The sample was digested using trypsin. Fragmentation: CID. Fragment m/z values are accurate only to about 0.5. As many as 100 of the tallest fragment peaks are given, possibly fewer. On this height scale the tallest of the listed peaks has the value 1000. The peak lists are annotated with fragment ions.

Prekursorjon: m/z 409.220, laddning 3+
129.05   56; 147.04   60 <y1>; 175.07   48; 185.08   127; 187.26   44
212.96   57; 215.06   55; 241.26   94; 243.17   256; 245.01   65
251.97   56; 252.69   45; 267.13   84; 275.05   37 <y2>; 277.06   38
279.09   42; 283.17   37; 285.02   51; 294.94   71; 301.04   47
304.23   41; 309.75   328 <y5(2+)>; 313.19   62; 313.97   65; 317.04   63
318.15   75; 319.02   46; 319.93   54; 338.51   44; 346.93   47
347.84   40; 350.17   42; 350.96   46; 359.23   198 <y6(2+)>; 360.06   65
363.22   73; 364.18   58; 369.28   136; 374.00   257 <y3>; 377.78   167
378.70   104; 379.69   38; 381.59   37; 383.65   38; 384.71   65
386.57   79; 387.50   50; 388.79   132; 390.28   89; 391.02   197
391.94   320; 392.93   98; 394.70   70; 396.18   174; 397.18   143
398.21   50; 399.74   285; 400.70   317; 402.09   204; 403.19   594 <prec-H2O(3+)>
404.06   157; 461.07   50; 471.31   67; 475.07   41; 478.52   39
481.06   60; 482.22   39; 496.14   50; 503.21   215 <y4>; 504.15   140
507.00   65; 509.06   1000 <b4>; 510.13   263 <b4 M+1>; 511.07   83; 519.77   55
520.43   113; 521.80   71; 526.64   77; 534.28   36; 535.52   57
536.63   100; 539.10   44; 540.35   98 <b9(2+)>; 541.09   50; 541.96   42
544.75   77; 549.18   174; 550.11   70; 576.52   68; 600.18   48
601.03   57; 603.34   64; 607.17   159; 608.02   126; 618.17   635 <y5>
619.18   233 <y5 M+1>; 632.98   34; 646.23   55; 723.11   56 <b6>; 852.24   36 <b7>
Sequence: HEEIVDEVKK
Match confidence: near certain
Other contenders: n/a
Modifications: none
Formula: C53H88N14O19
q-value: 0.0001